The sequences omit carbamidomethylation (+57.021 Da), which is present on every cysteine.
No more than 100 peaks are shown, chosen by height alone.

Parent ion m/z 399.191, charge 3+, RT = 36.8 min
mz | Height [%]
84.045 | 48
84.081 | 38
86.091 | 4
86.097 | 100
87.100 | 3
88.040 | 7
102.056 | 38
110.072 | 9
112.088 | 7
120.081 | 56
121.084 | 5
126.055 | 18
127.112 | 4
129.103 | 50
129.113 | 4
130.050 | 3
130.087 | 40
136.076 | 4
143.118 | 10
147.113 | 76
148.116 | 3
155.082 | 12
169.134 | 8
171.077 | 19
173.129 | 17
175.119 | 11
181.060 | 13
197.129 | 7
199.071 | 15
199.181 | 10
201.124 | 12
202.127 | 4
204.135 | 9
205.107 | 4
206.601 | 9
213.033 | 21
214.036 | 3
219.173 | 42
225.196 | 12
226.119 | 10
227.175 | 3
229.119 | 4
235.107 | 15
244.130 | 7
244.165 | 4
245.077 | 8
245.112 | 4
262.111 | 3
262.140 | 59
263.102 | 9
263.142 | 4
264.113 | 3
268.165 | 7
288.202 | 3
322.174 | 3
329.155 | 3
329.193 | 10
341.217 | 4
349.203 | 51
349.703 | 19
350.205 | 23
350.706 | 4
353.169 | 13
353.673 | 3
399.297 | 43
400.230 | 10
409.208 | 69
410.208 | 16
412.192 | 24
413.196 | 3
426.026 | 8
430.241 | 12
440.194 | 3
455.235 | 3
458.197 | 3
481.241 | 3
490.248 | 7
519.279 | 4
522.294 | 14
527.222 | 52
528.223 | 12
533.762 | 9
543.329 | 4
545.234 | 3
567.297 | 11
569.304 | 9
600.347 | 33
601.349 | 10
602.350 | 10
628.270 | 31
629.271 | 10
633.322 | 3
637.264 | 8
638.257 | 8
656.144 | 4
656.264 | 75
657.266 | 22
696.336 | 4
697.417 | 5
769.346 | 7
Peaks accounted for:
147.11	y1 +K
262.14	y2 +D
409.21	y3 +F
205.11	y3++
522.29	y4 +L
490.25	y8++
533.76	y9++ +S
545.23	b5
129.10	y1-H2O
130.09	y1-NH3
244.13	y2-H2O
245.11	y2-NH3
633.32	y5-H2O
481.24	y8-H2O++
199.07	b2-H2O
412.19	b4-H2O
206.60	b4-H2O++
527.22	b5-H2O
264.11	b5-H2O++
656.26	b6-H2O
769.35	b7-H2O
102.06	a1
235.11	internal FD-CO
245.08	internal DE
263.10	internal FD
329.16	internal GRD
458.20	internal GRDE
84.05	immonium E-H2O
84.08	immonium K-NH3
86.10	immonium L/I
88.04	immonium D
112.09	immonium R-NH3
120.08	immonium F
129.11	immonium R
87.10	immonium L/I isotope
121.08	immonium F isotope
148.12	y1 isotope
263.14	y2 isotope
410.21	y3 isotope
413.20	b4-H2O isotope
528.22	b5-H2O isotope
657.27	b6-H2O isotope
Suggested sequence: ESGRDELFDK
Probability correct: 99%
Calculated mass: 1194.5517 Da | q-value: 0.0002 | Measured neutral mass: 1194.551 Da

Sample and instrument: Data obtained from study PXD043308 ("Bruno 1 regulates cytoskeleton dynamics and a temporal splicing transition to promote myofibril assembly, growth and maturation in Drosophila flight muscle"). The sample was obtained from Drosophila melanogaster. Experimental condition: material: flight muscle. Digestion was done with trypsin. Precursors were fragmented using HCD; instrument: Q Exactive HF.